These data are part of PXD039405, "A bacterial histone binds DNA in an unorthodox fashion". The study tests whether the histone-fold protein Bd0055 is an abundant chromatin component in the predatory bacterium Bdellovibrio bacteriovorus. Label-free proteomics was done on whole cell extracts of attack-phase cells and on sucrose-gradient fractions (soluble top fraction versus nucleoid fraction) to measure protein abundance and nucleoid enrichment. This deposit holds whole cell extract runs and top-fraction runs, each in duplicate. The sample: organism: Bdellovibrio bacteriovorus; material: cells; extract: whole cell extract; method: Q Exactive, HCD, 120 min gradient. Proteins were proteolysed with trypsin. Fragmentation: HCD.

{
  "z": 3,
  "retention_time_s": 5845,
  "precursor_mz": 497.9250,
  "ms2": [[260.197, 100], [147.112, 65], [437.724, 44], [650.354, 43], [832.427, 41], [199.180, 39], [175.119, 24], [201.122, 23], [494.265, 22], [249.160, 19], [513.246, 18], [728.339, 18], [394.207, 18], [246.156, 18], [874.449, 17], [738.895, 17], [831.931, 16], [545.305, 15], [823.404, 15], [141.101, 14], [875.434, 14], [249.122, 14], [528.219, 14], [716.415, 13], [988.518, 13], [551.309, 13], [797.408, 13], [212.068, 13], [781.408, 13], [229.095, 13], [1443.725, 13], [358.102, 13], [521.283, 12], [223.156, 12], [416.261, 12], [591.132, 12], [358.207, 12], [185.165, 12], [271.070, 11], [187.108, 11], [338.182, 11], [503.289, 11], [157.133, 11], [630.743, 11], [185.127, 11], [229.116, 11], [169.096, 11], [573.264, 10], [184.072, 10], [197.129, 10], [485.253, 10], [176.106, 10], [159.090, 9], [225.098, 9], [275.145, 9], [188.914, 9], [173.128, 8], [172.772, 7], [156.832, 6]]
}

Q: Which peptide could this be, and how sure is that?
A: NNYLLSHFQDLK
Confidence: 99%
Other possibilities: none close

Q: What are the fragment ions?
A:
147.11  y1
260.20  y2
503.29  y4
650.35  y5
394.21  y6^2+
874.45  y7
437.72  y7^2+
494.27  y8^2+
229.10  b2
485.25  y8-H2O^2+
212.07  b2-NH3
338.18  internal-LSH
528.22  internal-HFQD